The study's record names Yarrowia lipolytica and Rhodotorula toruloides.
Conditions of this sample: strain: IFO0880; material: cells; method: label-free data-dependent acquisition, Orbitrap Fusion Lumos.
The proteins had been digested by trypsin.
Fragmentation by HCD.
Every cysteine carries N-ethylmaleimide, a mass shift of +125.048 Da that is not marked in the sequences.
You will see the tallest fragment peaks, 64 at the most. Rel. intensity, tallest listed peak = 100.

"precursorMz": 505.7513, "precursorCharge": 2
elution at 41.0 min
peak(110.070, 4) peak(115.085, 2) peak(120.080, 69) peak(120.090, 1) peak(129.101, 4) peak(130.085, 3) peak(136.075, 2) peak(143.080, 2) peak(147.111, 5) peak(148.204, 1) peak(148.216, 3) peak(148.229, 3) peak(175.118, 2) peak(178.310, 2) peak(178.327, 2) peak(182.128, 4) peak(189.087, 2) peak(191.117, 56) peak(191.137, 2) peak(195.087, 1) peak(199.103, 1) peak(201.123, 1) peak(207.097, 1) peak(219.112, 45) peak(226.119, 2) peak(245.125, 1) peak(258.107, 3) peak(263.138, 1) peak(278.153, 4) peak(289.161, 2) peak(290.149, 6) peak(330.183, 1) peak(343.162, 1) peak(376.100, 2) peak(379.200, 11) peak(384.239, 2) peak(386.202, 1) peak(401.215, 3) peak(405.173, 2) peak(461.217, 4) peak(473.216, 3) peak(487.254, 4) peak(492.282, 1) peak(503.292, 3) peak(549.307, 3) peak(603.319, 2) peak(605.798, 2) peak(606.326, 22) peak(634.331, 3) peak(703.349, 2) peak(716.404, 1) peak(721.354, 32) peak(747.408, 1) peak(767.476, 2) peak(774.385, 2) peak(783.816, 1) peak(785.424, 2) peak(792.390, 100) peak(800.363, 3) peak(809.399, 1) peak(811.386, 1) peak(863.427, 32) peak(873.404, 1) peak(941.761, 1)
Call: FAADGGITMK (high)
Mods: none | Chemical formula: C44H71N11O14S | Theoretical neutral mass: 1009.4903 Da | Bonds covered: 9 of 9 | Order taken from the database: none
Fragment assignments: 115.085: internal AA-CO, 120.080: immonium F, 129.101: y1-H2O, 130.085: y1-NH3, 143.080: internal AA, 147.111: y1, 191.117: a2, 219.112: b2, 258.107: internal AAD, 278.153: y2, 290.149: b3, 343.162: internal DGGI, 379.200: y3, 405.173: b4, 492.282: y4, 549.307: y5, 606.326: y6, 703.349: y7-H2O, 721.354: y7, 774.385: y8-H2O, 792.390: y8, 863.427: y9